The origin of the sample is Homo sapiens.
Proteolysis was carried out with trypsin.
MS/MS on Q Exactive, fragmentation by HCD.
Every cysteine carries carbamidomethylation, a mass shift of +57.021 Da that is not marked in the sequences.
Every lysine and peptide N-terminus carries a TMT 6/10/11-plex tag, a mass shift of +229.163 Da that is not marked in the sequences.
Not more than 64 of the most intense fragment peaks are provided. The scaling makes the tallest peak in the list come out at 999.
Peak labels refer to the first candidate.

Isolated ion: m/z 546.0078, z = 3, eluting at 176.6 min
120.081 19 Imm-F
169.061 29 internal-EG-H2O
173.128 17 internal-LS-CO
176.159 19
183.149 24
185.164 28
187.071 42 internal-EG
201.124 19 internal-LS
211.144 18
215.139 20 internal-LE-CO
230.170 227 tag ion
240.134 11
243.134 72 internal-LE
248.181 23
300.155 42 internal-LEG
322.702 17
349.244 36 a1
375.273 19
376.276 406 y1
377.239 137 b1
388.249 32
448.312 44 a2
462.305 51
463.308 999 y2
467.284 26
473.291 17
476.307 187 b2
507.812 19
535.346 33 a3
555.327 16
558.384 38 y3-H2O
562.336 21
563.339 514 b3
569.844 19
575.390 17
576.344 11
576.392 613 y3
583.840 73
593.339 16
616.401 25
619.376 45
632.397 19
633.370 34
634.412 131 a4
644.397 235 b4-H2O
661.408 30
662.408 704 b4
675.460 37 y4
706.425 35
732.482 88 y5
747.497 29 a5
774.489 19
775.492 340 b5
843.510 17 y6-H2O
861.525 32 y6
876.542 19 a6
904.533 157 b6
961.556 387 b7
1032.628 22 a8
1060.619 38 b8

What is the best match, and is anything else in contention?
FVSVLEGVLSK
Estimated probability: 99%

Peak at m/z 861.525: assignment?
m/z 861.525: y6, the last 6 residues (EGVLSK), charge 1+.

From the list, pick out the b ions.
b1, b2, b3, b4, b5, b6, b7 and b8.

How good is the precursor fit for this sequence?
Theoretical m/z 546.0077; mass error +0.2 ppm.

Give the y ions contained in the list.
y1, y2, y3, y4, y5 and y6.